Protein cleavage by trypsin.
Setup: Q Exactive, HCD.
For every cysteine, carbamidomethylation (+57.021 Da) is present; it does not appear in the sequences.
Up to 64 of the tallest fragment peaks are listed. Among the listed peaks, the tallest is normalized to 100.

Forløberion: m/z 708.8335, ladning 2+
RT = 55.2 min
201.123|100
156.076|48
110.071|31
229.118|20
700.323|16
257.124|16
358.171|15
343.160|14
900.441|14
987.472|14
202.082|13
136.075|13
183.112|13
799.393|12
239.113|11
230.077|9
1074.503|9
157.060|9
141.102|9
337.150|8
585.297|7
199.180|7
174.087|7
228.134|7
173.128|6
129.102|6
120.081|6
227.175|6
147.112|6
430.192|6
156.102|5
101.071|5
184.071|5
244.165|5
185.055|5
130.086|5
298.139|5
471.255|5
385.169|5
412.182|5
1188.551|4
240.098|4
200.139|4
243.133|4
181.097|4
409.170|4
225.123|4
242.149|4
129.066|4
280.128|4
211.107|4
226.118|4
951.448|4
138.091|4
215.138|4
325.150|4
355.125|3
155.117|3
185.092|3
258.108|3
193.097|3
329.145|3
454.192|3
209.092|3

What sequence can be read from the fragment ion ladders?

A precursor at m/z 708.8335 with charge 2+ means a neutral mass of 1415.652 Da.

y series from the C-terminal end, starting value H2O + H+ (19.018):
y1 156.076: +137.058 = H
y2 257.124: +101.048 = T
y3 358.171: +101.047 = T
y4 471.255: +113.084 = L/I
y5 585.297: +114.042 = N
y6 700.323: +115.026 = D
y7 799.393: +99.070 = V
y8 900.441: +101.048 = T
y9 987.472: +87.031 = S
y10 1074.503: +87.031 = S
y11 1188.551: +114.048 = N
Subtract the last y ion from the whole peptide (MH+): 228.11 = possibly D + L/I, or E + V, or M + P (order not shown)

Stepping through the b ions from the N-terminus, beginning from a proton (1.007):
b2 229.118: +228.111 = possibly D + L/I, or E + V, or M + P (order not shown)
b3 343.160: +114.042 = N
b4 430.192: +87.032 = S

That gives [228.111 Da]NSSTVDNLTTH; these steps do not settle the rest. Read L as L or I.

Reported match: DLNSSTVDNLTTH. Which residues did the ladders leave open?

228.111 = DL (calculated 228.111)
Whole peptide: calculated 1415.653 Da, measured 1415.652.

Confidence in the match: 99%
Fragment assignments:
ion	m/z
Imm-H	110.071
y1	156.076
NS-CO internal	174.087
NS-H2O internal	184.071
LN-CO internal	200.139
a2	201.123
NS internal	202.082
b2-H2O	211.107
LT internal	215.138
LN internal	228.134
b2	229.118
DN internal	230.077
y2-H2O	239.113
y2	257.124
b3-H2O	325.150
VDN internal	329.145
b3	343.160
y3	358.171
b4-H2O	412.182
b4	430.192
y4	471.255
y5	585.297
y6	700.323
y7	799.393
y8	900.441
y9	987.472
y10	1074.503
y11	1188.551